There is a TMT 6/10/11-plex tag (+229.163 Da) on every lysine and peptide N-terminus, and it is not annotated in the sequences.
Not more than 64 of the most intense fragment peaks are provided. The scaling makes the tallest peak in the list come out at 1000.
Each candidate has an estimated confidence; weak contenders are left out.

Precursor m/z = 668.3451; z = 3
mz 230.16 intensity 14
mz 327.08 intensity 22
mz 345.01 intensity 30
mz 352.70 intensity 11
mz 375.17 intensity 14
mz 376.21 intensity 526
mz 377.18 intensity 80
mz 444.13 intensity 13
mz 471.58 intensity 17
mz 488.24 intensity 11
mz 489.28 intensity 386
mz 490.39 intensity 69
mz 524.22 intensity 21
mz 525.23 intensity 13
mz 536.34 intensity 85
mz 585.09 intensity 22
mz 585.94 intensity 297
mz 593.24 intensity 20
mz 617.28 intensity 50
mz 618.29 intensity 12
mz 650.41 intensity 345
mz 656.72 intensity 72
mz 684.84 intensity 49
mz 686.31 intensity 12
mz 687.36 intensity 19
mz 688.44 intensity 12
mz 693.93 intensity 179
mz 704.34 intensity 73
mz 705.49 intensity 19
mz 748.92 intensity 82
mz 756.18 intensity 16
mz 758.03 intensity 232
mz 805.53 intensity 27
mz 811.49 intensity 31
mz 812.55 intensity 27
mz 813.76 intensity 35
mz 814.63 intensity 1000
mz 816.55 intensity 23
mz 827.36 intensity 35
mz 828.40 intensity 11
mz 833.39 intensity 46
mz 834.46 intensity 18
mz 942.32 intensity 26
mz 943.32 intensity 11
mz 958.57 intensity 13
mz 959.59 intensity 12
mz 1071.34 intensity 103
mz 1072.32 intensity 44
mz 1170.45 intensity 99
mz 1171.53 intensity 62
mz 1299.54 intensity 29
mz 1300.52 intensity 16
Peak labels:
y1+: 376.21
y1+ 13C: 377.18
y2+: 489.28
y2+ 13C: 490.39
b7++: 536.34
b8++: 585.94
b3+: 593.24
y3+: 617.28
y3+ 13C: 618.29
b9++: 650.41
b10-H2O++: 684.84
b10++: 693.93
y4+: 704.34
y4+ 13C: 705.49
b11-H2O++: 748.92
b11++: 758.03
b12-H2O++: 805.53
b12++: 814.63
b5+: 827.36
b5+ 13C: 828.40
y5+: 833.39
y5+ 13C: 834.46
b6+: 942.32
b6+ 13C: 943.32
b7+: 1071.34
b7+ 13C: 1072.32
b8+: 1170.45
b8+ 13C: 1171.53
b9+: 1299.54
b9+ 13C: 1300.52
Top candidate: MTMYADEVESQLK, 0.99
PTMs: only the fixed ones
Chemical formula: C81[13C]8H145N17[15N]2O28S2
Monoisotopic mass: 2002.0157 Da
Matched intensity: 90%
Cleavages seen: 9 of 12
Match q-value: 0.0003
From protein: Nuclear cap-binding protein subunit 3 (NCBP3, Q53F19)
Protein positions: 422-434
Organism: Homo sapiens
Residues whose order the peaks leave open: M1-M3, Y4-A5

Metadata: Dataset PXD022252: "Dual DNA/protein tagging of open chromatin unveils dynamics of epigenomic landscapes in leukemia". Organism of origin: Homo sapiens. Conditions of this sample: material: nuclear lysate; extract: streptavidin enrichment of biotin-tagged chromatin proteins. Enzyme used for proteolysis: trypsin. Acquired on LTQ Orbitrap with CID. Expect fragment mass errors of up to 0.5 m/z.